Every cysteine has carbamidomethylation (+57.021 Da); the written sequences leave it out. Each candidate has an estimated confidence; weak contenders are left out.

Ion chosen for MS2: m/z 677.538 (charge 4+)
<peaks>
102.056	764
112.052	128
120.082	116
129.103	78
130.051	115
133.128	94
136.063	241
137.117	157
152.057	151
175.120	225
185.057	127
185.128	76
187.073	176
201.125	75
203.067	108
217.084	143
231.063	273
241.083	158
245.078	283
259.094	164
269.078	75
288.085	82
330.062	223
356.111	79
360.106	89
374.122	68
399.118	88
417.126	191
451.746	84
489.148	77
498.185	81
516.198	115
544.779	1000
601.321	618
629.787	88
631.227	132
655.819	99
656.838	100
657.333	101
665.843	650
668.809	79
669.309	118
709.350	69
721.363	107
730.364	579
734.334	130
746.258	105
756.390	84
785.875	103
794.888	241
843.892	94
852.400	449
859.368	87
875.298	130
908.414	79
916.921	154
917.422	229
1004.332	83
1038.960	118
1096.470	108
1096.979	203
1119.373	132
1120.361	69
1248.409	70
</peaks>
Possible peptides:
* N(+0.98)DGEVDDEEDEEELGEEERGQKR 99%
Cleavages seen: 15 of 22
Fragment annotation:
175.120 → y1
451.746 → y7^2
544.779 → y9^2
601.321 → y10^2
665.843 → y11^2
730.364 → y12^2
794.888 → y13^2
852.400 → y14^2
916.921 → y15^2
1038.960 → y17^2
1096.470 → y18^2
231.063 → b2
288.085 → b3
417.126 → b4
516.198 → b5
631.227 → b6
746.258 → b7
875.298 → b8
1004.332 → b9
1119.373 → b10
1248.409 → b11
656.838 → y11-H2O^2
657.333 → y11-NH3^2
721.363 → y12-H2O^2
785.875 → y13-H2O^2
843.892 → y14-NH3^2
908.414 → y15-NH3^2
399.118 → b4-H2O
498.185 → b5-H2O
203.067 → a2
187.073 → GE internal
217.084 → DE-CO internal
241.083 → EE-H2O internal
245.078 → DE internal
259.094 → EE internal
356.111 → DEE-H2O internal
360.106 → DDE internal
374.122 → DEE internal
489.148 → DDEE internal
102.056 → imm E
917.422 → y15^2 M+1
1096.979 → y18^2 M+1

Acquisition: The sample is from Homo sapiens. Conditions of this sample: extract: whole proteome; method: triplex SILAC (light/medium/heavy), basic reversed-phase fractionation, Q Exactive; silac mix: light DMSO, medium lenalidomide 1 uM, heavy lenalidomide 10 uM; fraction: A. Fragmentation mode: HCD.